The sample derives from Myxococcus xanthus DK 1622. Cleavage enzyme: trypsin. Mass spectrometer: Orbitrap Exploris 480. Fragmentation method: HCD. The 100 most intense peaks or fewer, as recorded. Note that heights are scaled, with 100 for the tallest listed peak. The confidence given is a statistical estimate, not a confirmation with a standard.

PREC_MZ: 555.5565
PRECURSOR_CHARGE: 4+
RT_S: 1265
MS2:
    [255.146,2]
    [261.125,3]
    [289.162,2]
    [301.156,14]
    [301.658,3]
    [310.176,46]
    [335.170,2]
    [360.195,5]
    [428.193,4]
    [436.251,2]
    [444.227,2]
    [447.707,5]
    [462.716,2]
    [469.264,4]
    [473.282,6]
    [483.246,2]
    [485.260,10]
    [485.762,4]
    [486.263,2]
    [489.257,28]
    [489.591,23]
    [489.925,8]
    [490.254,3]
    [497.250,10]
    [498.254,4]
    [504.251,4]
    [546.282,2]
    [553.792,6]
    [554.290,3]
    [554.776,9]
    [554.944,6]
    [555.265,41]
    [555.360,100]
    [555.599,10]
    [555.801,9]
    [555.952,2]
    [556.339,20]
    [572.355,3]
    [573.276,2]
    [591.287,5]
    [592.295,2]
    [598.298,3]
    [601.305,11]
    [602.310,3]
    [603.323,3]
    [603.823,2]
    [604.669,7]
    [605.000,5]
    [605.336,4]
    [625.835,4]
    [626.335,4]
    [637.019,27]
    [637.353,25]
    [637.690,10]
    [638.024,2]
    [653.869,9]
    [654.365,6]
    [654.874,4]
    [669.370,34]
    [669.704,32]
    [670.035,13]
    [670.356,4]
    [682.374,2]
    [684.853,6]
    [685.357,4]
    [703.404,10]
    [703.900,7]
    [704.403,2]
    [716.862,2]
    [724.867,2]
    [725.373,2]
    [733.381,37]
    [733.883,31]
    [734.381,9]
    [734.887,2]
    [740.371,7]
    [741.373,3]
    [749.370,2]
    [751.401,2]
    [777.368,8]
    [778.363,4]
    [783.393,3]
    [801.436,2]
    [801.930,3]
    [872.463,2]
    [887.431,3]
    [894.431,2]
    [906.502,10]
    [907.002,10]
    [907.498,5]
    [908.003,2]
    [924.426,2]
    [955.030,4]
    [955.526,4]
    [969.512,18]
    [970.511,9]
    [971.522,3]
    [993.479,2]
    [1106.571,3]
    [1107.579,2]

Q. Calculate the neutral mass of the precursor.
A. The neutral mass is 2218.197 Da, from (m/z − 1.00728) × 4.

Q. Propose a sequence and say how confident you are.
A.
1) VNPPPLTHLPREPAVPSQGGR, 0.99

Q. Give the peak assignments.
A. y19+++ at 669.370; y19+++ 13C at 669.704; y18+++ at 637.019; y18+++ 13C at 637.353; y6++ at 301.156; y19+++ 13C2 at 670.035; y6 at 601.305; y17++ at 906.502; y17++ 13C at 907.002; y18+++ 13C2 at 637.690; y17+++ at 604.669; y17+++ 13C at 605.000; y17++ 13C2 at 907.498; y12++ at 625.835; y12++ 13C at 626.335; y17+++ 13C2 at 605.336; y18++ 13C at 955.526; y5 at 504.251; y18++ at 955.030; y6 13C at 602.310; y6++ 13C at 301.658; y15++ at 801.436; y3 at 289.162; y18+++ 13C3 at 638.024; y13++ at 682.374; y17++ 13C3 at 908.003
Another precursor seems to contribute: VVPYVHPGQDVLANR (3+, m/z 555.30): y4 at 473.282; y5 at 572.355; y8 at 872.463; y9 at 969.512; y10 at 1106.571